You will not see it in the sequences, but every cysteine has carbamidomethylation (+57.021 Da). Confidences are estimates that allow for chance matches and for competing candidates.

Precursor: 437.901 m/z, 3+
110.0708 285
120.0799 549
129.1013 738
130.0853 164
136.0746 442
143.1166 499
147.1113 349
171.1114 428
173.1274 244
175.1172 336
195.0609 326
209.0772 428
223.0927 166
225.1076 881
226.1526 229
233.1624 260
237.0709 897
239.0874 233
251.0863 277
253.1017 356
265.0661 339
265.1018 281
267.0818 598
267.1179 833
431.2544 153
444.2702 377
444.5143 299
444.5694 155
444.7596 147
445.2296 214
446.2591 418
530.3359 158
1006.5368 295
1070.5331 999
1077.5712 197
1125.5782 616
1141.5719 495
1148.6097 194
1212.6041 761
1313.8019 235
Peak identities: y8 at 1070.5331, y10 at 1212.6041, y1-H2O at 129.1013, a2 at 143.1166, y9 at 1141.5719, b2 at 171.1114, y1 at 147.1113, y8-CH4SO at 1006.5368, immonium H at 110.0708, y9-CH4SO at 1077.5712, y10-CH4SO at 1148.6097, y1-NH3 at 130.0853
Call: VAAPKHWM(ox)LDK 90%
Mods: oxidation on M8
Chemical formula: C60H94N16O15S
Monoisotopic mass: 1310.6805 Da
Backbone bonds with an ion: 4 of 10
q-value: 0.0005
Measured neutral mass: 1310.681 Da

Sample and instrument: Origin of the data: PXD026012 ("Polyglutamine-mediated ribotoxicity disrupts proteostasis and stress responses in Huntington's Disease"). The study's record names Homo sapiens and Mus musculus. The enzyme used for digestion was trypsin. The peak lists were processed by MaxQuant, which moves fragments of known charge to their 1+ m/z.